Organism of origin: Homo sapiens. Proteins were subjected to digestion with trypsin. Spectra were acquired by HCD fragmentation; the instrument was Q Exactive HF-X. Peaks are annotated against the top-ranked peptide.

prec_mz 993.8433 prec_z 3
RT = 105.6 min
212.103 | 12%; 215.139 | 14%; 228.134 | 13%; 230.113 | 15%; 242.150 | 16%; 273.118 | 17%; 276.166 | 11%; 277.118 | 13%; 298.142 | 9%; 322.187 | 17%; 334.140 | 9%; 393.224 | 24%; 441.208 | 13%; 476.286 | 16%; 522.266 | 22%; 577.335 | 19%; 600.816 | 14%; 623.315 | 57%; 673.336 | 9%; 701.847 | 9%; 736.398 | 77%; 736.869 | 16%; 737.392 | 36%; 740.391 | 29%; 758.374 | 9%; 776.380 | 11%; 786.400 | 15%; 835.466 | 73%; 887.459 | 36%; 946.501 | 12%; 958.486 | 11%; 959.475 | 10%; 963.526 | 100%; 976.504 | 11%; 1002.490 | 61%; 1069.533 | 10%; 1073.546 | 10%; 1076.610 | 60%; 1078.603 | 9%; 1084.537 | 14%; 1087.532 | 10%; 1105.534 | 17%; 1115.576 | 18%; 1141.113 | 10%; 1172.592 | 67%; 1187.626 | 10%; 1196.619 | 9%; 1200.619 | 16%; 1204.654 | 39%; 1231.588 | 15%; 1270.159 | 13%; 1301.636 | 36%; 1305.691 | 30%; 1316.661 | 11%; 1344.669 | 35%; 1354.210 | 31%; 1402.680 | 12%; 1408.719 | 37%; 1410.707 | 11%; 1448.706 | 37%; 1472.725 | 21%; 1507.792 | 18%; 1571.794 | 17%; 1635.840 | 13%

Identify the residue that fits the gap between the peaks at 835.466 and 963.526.
The difference is 128.060, which corresponds to glutamine (Q), residue mass 128.059.

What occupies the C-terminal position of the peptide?
Arginine, written R.

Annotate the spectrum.
- y2, 322.19
- y3, 393.22
- y4, 522.27
- y5, 623.32
- y6, 736.40
- y7, 835.47
- y8, 963.53
- y9, 1076.61
- y10, 1204.65
- y12, 1408.72
- y13, 1507.79
- y14, 1635.84
- y21++, 1270.16
- y23++, 1354.21
- b3, 273.12
- b5, 441.21
- b11, 1231.59
- b12, 1344.67
- b13, 1472.73
- b13++, 736.87
- b14, 1571.79
- b14++, 786.40
- y8-NH3, 946.50
- y10-NH3, 1187.63
- internal NP, 212.10
- internal QV, 228.13
- internal TQ, 230.11
- internal QL, 242.15

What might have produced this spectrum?
SANPAMQLDRFIQVCTQLQVLTEAFR (confidence 99%)
Looks chimeric with: TLSSSTQASLEIDSLFEGIDFYTSITR (3+), giving b2 215.14, y2 276.17, y6 740.39, b8 776.38, y7 887.46, y8 1002.49, b11 1105.53, y9 1115.58, y10 1172.59, y11 1301.64, y12 1448.71